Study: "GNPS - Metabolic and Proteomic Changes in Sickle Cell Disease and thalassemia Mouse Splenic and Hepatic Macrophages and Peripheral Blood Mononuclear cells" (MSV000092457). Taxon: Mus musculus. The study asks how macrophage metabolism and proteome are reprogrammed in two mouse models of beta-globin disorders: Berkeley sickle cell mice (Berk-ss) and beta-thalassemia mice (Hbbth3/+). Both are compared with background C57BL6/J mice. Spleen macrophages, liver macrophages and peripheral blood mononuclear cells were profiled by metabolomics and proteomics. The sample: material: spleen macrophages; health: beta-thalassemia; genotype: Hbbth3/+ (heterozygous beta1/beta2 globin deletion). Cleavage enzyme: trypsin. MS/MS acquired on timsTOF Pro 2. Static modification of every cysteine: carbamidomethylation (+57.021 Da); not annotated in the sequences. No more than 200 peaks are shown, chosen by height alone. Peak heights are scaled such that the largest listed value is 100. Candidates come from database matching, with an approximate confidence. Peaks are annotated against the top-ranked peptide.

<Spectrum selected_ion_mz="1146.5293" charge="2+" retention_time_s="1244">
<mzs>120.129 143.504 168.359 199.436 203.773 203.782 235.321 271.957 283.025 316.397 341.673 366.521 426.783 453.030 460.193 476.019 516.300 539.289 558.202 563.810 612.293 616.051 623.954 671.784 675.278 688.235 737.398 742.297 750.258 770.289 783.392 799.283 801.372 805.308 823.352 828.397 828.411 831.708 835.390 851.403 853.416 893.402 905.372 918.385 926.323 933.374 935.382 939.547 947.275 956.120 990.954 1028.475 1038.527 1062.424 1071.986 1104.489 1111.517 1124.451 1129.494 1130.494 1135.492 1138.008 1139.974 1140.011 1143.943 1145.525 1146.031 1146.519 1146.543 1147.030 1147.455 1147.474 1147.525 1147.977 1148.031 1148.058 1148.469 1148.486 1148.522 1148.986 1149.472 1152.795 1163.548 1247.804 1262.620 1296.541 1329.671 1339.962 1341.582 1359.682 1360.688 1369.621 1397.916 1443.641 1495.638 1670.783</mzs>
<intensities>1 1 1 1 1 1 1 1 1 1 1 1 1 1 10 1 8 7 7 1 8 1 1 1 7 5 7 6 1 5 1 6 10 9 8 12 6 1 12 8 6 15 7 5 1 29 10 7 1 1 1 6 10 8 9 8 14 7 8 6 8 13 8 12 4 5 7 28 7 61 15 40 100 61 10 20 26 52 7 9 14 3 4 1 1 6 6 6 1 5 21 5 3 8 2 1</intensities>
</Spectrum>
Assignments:
851.403  y7
1163.548  y11
1262.620  y12
1359.682  y13
805.308  b9
933.374  b10
1129.494  b12
828.411  y16-H2O²⁺
688.235  b8-H2O
905.372  a10
1138.008  precursor-NH3²⁺
1146.519  precursor²⁺
1130.494  b12 isotope
1147.030  precursor²⁺ isotope
1147.525  precursor²⁺ 2nd isotope
1148.031  precursor²⁺ 3rd isotope
Potential peptides:
  ASGGGECSVQPVGPSAPDTYEVK - 60%
Observed mass: 2291.044 Da